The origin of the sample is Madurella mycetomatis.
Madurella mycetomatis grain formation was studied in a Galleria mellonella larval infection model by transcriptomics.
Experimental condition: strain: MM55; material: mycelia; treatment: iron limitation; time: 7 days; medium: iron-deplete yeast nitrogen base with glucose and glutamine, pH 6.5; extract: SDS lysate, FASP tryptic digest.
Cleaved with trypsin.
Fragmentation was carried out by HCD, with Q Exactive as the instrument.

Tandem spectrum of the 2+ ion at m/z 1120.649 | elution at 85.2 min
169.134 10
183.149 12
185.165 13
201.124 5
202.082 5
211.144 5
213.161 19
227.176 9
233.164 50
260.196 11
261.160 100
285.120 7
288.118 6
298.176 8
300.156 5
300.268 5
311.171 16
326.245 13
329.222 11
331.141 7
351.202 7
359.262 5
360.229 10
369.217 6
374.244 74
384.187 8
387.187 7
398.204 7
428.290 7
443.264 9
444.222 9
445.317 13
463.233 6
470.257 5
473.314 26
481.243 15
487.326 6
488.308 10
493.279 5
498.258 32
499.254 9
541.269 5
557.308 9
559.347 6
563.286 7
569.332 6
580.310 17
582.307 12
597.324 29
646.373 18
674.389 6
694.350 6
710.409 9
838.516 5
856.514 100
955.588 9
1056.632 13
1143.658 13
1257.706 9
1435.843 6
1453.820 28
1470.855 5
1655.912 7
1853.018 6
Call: FILVISNPVNSTVPISAEVLK
Assignment confidence: 99%
Modified residues: none; Monoisotopic mass: 2239.2828 Da; Backbone bonds with an ion: 14 of 20; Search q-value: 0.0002; Organism: Madurella mycetomatis; Measured neutral mass: 2239.283 Da; Cleavage: one end was not made by the enzyme
Explained peaks: 183.149 is internal PI-CO; 185.165 is internal LV-CO; 201.124 is internal IS; 202.082 is internal SN; 211.144 is internal PI; 213.161 is internal LV; 227.176 is internal IL; 233.164 is a2; 260.196 is y2; 261.160 is b2; 288.118 is internal SAE; 298.176 is internal TVP; 300.156 is internal AEV; 311.171 is internal NPV; 326.245 is internal ILV; 359.262 is y3; 374.244 is b3; 387.187 is internal SAEV; 398.204 is internal SNPV; 445.317 is a4; 473.314 is b4; 488.308 is y4; 498.258 is internal PISAE; 499.254 is internal PVNST; 559.347 is y5; 597.324 is internal PISAEV; 646.373 is y6; 838.516 is y8-H2O; 856.514 is y8; 955.588 is y9; 1056.632 is y10; 1143.658 is y11; 1257.706 is y12; 1453.820 is y14